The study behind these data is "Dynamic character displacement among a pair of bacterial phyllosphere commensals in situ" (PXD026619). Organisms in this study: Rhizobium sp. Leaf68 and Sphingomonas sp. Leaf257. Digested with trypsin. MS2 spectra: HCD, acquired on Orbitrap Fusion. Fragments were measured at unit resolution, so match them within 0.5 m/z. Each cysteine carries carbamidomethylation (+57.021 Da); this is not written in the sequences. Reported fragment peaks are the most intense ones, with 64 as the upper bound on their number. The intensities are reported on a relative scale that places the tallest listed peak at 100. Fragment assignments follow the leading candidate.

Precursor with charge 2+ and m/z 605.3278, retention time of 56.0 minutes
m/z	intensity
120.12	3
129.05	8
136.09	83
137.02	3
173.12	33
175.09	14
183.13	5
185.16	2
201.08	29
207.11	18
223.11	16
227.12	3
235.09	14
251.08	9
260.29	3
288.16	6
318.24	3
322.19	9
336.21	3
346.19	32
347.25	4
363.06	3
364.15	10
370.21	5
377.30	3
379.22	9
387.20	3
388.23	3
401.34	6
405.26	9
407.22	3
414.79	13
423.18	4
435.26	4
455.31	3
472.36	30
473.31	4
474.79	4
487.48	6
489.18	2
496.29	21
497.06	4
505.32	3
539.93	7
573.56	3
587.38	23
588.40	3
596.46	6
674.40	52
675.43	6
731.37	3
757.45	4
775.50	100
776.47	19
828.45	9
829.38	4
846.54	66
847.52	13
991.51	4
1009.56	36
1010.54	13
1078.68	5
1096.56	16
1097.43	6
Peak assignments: 175.09 y1 +R, 288.16 y2 +L, 401.34 y3 +L, 472.36 y4 +A, 587.38 y5 +D, 674.40 y6 +S, 775.50 y7 +T, 388.23 y7++, 846.54 y8 +A, 1009.56 y9 +Y, 505.32 y9++, 1096.56 y10 +S, 201.08 b2 +IS, 364.15 b3 +Y, 435.26 b4 +A, 455.31 y4-NH3, 757.45 y7-H2O, 379.22 y7-H2O++, 828.45 y8-H2O, 414.79 y8-H2O++, 991.51 y9-H2O, 496.29 y9-H2O++, 183.13 b2-H2O, 346.19 b3-H2O, 173.12 a2, 336.21 a3, 407.22 a4, 596.46 prec-H2O++, 136.09 imm(Y), 473.31 y4 isotope, 588.40 y5 isotope, 675.43 y6 isotope, 776.47 y7 isotope, 847.52 y8 isotope, 1010.54 y9 isotope, 1097.43 y10 isotope
Best candidate: ISYATSDALLR
Confidence: very high
Formula: C53H88N14O18; Theoretical neutral mass: 1208.6401 Da; Precursor error: +0.8 ppm; Bond coverage: 10 of 10; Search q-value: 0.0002; Protein match: Aminotransferase (N4G62_09860, A0ABU5LQV4); Residues: 375-385; Precursor neutral mass: 1208.641 Da